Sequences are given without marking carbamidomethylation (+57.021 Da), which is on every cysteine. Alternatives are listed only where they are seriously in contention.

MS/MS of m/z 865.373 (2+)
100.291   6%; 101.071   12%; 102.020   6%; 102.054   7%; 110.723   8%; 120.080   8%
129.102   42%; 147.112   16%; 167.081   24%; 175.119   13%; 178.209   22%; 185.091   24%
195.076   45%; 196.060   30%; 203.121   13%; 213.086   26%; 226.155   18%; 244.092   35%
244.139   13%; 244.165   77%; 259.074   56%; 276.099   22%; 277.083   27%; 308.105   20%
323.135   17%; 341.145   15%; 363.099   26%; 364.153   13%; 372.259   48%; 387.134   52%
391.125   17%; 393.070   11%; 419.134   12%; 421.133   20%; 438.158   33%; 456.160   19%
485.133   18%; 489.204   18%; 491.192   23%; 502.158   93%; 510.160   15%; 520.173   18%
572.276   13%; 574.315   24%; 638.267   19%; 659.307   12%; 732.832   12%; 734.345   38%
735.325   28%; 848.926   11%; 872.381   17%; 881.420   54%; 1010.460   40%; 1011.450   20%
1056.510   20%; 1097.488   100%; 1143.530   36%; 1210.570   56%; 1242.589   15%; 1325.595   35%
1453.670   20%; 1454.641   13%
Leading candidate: EM(ox)QDLSEFCSDKPK (confidence 0.99)
Modified residues: oxidation on M2
Calculated monoisotopic mass: 1728.7335 Da
Matched intensity: 63%
Bond coverage: 11 of 13
Assigned peaks: imm Q at 101.071; a1 at 102.054; imm F at 120.080; y1-H2O at 129.102; y1 at 147.112; b2-CH4SO at 213.086; y2-H2O at 226.155; int(QD) at 244.092; y2 at 244.165; b2-H2O at 259.074; int(M(ox)Q) at 276.099; b2 at 277.083; int(FC) at 308.105; b3-CH4SO at 341.145; y3 at 372.259; b3-H2O at 387.134; int(M(ox)QD) at 391.125; int(CSDK) at 491.192; b4-H2O at 502.158; int(FCSD) at 510.160; b4 at 520.173; y5 at 574.315; y6 at 734.345; y7 at 881.420; y8 at 1010.460; y9 at 1097.488; y10 at 1210.570; y11 at 1325.595; y12 at 1453.670

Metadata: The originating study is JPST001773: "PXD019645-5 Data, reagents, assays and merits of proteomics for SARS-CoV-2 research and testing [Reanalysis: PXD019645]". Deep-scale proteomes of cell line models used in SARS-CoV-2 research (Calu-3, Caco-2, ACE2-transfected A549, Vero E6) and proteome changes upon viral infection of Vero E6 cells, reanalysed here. The digesting enzyme was trypsin. Mass spectrometer used: Orbitrap Fusion Lumos.